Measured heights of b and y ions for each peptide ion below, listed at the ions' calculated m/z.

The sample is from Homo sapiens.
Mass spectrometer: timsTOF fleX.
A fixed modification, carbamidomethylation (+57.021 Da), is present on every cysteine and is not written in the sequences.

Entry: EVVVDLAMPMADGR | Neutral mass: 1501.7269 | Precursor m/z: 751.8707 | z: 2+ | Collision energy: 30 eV
1. Masse 229.118 Int. 400 (b2)
2. Masse 232.140 Int. 149 (y2)
3. Masse 328.187 Int. 291 (b3)
4. Masse 347.167 Int. 198 (y3)
5. Masse 418.204 Int. 178 (y4)
6. Masse 427.255 Int. 135 (b4)
7. Masse 542.282 Int. 200 (b5)
8. Masse 549.245 Int. 93 (y5)
9. Masse 646.298 Int. 1000 (y6)
10. Masse 655.366 Int. 280 (b6)
11. Masse 726.403 Int. 438 (b7)
12. Masse 777.338 Int. 693 (y7)
13. Masse 848.375 Int. 489 (y8)
14. Masse 857.444 Int. 282 (b8)
15. Masse 961.459 Int. 220 (y9)
16. Masse 1076.486 Int. 169 (y10)
17. Masse 1156.574 Int. 44 (b11)
18. Masse 1175.555 Int. 107 (y11)
19. Masse 1274.623 Int. 69 (y12)
//

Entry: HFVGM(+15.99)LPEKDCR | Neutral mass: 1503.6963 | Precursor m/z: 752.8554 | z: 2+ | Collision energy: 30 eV
1. Masse 285.135 Int. 1000 (b2)
2. Masse 335.150 Int. 287 (y2)
3. Masse 384.203 Int. 681 (b3)
4. Masse 450.177 Int. 734 (y3)
5. Masse 588.260 Int. 649 (b5)
6. Masse 701.344 Int. 691 (b6)
7. Masse 804.367 Int. 415 (y6)
8. Masse 1121.508 Int. 691 (y9)
//

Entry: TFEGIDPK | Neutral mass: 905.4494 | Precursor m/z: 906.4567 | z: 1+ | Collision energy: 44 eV
1. Masse 244.166 Int. 677 (y2)
2. Masse 359.193 Int. 351 (y3)
3. Masse 378.166 Int. 753 (b3)
4. Masse 435.187 Int. 197 (b4)
5. Masse 472.277 Int. 251 (y4)
6. Masse 529.298 Int. 319 (y5)
7. Masse 548.271 Int. 233 (b5)
8. Masse 658.341 Int. 215 (y6)
9. Masse 663.298 Int. 1000 (b6)
10. Masse 760.351 Int. 265 (b7)
//

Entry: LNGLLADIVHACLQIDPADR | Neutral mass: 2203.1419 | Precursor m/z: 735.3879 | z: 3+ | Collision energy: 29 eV
1. Masse 398.240 Int. 639 (b4)
2. Masse 511.324 Int. 542 (b5)
3. Masse 847.420 Int. 1000 (y15²⁺)
4. Masse 903.962 Int. 482 (y16²⁺)
5. Masse 960.504 Int. 416 (y17²⁺)
//

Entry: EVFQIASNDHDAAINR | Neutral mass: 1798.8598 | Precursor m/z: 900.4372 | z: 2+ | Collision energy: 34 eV
1. Masse 376.187 Int. 1000 (b3)
2. Masse 544.320 Int. 745 (y5)
3. Masse 617.329 Int. 389 (b5)
4. Masse 659.347 Int. 745 (y6)
5. Masse 775.398 Int. 367 (b7)
6. Masse 911.433 Int. 678 (y8)
7. Masse 1183.545 Int. 322 (y11)
8. Masse 1296.629 Int. 100 (y12)
//

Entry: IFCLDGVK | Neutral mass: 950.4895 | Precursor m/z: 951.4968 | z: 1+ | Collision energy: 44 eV
1. Masse 418.230 Int. 546 (y4)
2. Masse 421.190 Int. 430 (b3)
3. Masse 531.314 Int. 546 (y5)
4. Masse 649.301 Int. 686 (b5)
5. Masse 691.344 Int. 477 (y6)
6. Masse 706.323 Int. 1000 (b6)
7. Masse 805.391 Int. 477 (b7)
8. Masse 838.413 Int. 616 (y7)
//

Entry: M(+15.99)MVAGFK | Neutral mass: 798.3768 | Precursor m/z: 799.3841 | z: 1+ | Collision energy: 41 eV
1. Masse 351.203 Int. 287 (y3)
2. Masse 378.152 Int. 550 (b3)
3. Masse 422.240 Int. 1000 (y4)
4. Masse 449.189 Int. 604 (b4)
5. Masse 506.210 Int. 667 (b5)
6. Masse 521.308 Int. 395 (y5)
7. Masse 652.349 Int. 388 (y6)
8. Masse 653.279 Int. 357 (b6)
//

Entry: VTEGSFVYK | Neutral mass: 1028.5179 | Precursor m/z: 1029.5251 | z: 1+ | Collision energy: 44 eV
1. Masse 310.176 Int. 650 (y2)
2. Masse 387.187 Int. 476 (b4)
3. Masse 409.245 Int. 583 (y3)
4. Masse 474.219 Int. 495 (b5)
5. Masse 556.313 Int. 757 (y4)
6. Masse 621.288 Int. 650 (b6)
7. Masse 643.345 Int. 359 (y5)
8. Masse 700.366 Int. 903 (y6)
9. Masse 720.356 Int. 543 (b7)
10. Masse 829.409 Int. 1000 (y7)
11. Masse 883.420 Int. 359 (b8)
//

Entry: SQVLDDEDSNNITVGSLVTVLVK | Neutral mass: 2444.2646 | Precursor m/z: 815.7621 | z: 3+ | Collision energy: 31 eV
1. Masse 315.166 Int. 1000 (b3)
2. Masse 359.265 Int. 493 (y3)
3. Masse 428.250 Int. 282 (b4)
4. Masse 458.334 Int. 167 (y4)
5. Masse 543.277 Int. 43 (b5)
6. Masse 558.355 Int. 359 (y11²⁺)
7. Masse 559.381 Int. 278 (y5)
8. Masse 614.897 Int. 234 (y12²⁺)
9. Masse 658.304 Int. 234 (b6)
10. Masse 658.450 Int. 302 (y6)
11. Masse 771.534 Int. 335 (y7)
12. Masse 787.347 Int. 297 (b7)
13. Masse 858.566 Int. 206 (y8)
14. Masse 902.374 Int. 282 (b8)
15. Masse 915.587 Int. 416 (y9)
16. Masse 989.406 Int. 43 (b9)
17. Masse 1014.656 Int. 120 (y10)
18. Masse 1103.449 Int. 411 (b10)
19. Masse 1115.594 Int. 445 (y21²⁺)
20. Masse 1115.703 Int. 349 (y11)
21. Masse 1217.492 Int. 344 (b11)
22. Masse 1228.787 Int. 201 (y12)
23. Masse 1330.576 Int. 43 (b12)
//

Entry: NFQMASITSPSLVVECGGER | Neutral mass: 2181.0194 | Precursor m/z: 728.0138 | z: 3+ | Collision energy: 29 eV
1. Masse 390.177 Int. 397 (b3)
2. Masse 418.204 Int. 71 (y4)
3. Masse 453.211 Int. 405 (y8²⁺)
4. Masse 521.218 Int. 651 (b4)
5. Masse 578.235 Int. 778 (y5)
6. Masse 592.255 Int. 611 (b5)
7. Masse 601.795 Int. 754 (y11²⁺)
8. Masse 645.311 Int. 556 (y12²⁺)
9. Masse 679.287 Int. 405 (b6)
10. Masse 695.835 Int. 532 (y13²⁺)
11. Masse 707.278 Int. 595 (y6)
12. Masse 792.371 Int. 428 (b7)
13. Masse 795.893 Int. 1000 (y15²⁺)
14. Masse 806.346 Int. 944 (y7)
15. Masse 893.419 Int. 397 (b8)
16. Masse 905.415 Int. 468 (y8)
17. Masse 980.451 Int. 444 (b9)
18. Masse 1018.499 Int. 460 (y9)
19. Masse 1105.531 Int. 397 (y10)
20. Masse 1164.535 Int. 413 (b11)
21. Masse 1202.583 Int. 421 (y11)
22. Masse 1277.620 Int. 175 (b12)
23. Masse 1376.688 Int. 460 (b13)
//